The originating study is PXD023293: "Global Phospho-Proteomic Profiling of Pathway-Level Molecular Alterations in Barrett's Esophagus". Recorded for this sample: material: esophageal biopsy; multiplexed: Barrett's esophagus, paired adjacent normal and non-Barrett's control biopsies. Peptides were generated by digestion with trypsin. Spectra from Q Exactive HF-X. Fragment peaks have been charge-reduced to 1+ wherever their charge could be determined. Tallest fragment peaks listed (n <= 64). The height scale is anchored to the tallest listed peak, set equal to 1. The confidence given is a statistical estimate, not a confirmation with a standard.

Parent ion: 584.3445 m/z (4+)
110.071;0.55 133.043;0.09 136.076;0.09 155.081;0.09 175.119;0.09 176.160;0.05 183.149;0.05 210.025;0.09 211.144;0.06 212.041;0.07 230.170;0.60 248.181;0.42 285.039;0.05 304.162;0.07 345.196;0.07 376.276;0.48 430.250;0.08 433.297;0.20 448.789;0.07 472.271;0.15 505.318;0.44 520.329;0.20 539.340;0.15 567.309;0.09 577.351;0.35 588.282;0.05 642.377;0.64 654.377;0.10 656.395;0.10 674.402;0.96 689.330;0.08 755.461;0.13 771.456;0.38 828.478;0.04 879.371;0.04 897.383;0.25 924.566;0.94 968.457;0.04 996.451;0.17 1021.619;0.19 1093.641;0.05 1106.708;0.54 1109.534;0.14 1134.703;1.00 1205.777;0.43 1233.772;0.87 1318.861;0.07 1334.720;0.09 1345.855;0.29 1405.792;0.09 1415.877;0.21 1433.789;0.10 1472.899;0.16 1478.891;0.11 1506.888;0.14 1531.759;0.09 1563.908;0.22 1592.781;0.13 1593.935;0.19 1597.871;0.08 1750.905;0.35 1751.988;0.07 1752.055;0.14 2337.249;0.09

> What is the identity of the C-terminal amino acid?
Lysine [K].

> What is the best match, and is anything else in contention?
{"[+229.1629]-AEHK[+229.1629]PLVLC[+57.0215]GPPGSGK[+229.1629]": "firm"}

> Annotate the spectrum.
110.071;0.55[H immonium] 133.043;0.09[C(cam) immonium] 136.076;0.09[?] 155.081;0.09[internal GP] 175.119;0.09[?] 176.160;0.05[?] 183.149;0.05[internal PL-CO] 210.025;0.09[?] 211.144;0.06[internal PL] 212.041;0.07[?] 230.170;0.60[whole tag] 248.181;0.42[?] 285.039;0.05[?] 304.162;0.07[?] 345.196;0.07[?] 376.276;0.48[y1] 430.250;0.08[b2] 433.297;0.20[y2] 448.789;0.07[?] 472.271;0.15[?] 505.318;0.44[?] 520.329;0.20[y3] 539.340;0.15[?] 567.309;0.09[b3] 577.351;0.35[y4] 588.282;0.05[?] 642.377;0.64[?] 654.377;0.10[?] 656.395;0.10[y5-H2O] 674.402;0.96[y5] 689.330;0.08[?] 755.461;0.13[?] 771.456;0.38[y6] 828.478;0.04[y7] 879.371;0.04[?] 897.383;0.25[?] 924.566;0.94[b4] 968.457;0.04[?] 996.451;0.17[?] 1021.619;0.19[b5] 1093.641;0.05[?] 1106.708;0.54[a6] 1109.534;0.14[?] 1134.703;1.00[b6] 1205.777;0.43[a7] 1233.772;0.87[b7] 1318.861;0.07[?] 1334.720;0.09[?] 1345.855;0.29[?] 1405.792;0.09[?] 1415.877;0.21[?] 1433.789;0.10[?] 1472.899;0.16[?] 1478.891;0.11[a9] 1506.888;0.14[b9] 1531.759;0.09[?] 1563.908;0.22[b10] 1592.781;0.13[?] 1593.935;0.19[?] 1597.871;0.08[?] 1750.905;0.35[?] 1751.988;0.07[?] 1752.055;0.14[?] 2337.249;0.09[?]

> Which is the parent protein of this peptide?
Cytoplasmic dynein 1 heavy chain 1 (DYNC1H1, Q14204), residues 2586 to 2601.

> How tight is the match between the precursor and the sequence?
Error in ppm: -0.4 (calculated m/z 584.3447).